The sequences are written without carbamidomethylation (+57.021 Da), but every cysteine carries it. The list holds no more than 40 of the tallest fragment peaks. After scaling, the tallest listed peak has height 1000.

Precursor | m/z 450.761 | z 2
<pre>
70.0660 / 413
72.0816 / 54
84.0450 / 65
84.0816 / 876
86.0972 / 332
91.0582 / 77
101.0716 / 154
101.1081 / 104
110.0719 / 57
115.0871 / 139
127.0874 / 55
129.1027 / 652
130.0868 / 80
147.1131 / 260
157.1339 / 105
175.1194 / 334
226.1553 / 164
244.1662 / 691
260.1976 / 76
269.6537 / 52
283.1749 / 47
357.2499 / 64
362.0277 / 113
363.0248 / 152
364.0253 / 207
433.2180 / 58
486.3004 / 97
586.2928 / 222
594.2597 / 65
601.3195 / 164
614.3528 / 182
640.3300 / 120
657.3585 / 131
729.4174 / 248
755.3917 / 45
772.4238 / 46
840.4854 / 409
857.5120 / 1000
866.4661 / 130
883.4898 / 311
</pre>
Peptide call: KK[Carbamyl]DELPK 45% / K[Carbamyl]KDELPK 35% / [Carbamyl]-KKDELPK 10%
The doubt is over which residue is modified.
From protein: Small ribosomal subunit protein uS8 (rpsH, A0A267W860)
Location: 88-94
Species: Enterobacter cloacae
Peak assignments under the best match:
<pre>
70.0660 / 413 <immonium P>
72.0816 / 54 <none>
84.0450 / 65 <immonium E-H2O>
84.0816 / 876 <immonium K-NH3>
86.0972 / 332 <immonium L/I>
91.0582 / 77 <none>
101.0716 / 154 <none>
101.1081 / 104 <a1>
110.0719 / 57 <none>
115.0871 / 139 <none>
127.0874 / 55 <none>
129.1027 / 652 <y1-H2O>
130.0868 / 80 <y1-NH3>
147.1131 / 260 <y1>
157.1339 / 105 <none>
175.1194 / 334 <none>
226.1553 / 164 <y2-H2O>
244.1662 / 691 <y2>
260.1976 / 76 <none>
269.6537 / 52 <none>
283.1749 / 47 <b2-NH3>
357.2499 / 64 <y3>
362.0277 / 113 <none>
363.0248 / 152 <none>
364.0253 / 207 <none>
433.2180 / 58 <none>
486.3004 / 97 <none>
586.2928 / 222 <none>
594.2597 / 65 <none>
601.3195 / 164 <y5>
614.3528 / 182 <none>
640.3300 / 120 <b5-NH3>
657.3585 / 131 <b5>
729.4174 / 248 <none>
755.3917 / 45 <y6-NH3>
772.4238 / 46 <y6>
840.4854 / 409 <none>
857.5120 / 1000 <none>
866.4661 / 130 <none>
883.4898 / 311 <none>
</pre>

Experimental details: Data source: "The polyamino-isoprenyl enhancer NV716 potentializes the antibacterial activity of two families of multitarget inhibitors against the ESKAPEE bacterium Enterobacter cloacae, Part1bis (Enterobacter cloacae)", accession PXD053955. Sample organism: Enterobacter cloacae. Conditions of this sample: strain: ATCC 23355; material: cell lysate; extract: streptavidin enrichment of click-labelled proteins. The sample was digested using trypsin. What were the spectra measured on? Q Exactive Plus. Note that fragments of known charge are reported as if singly charged.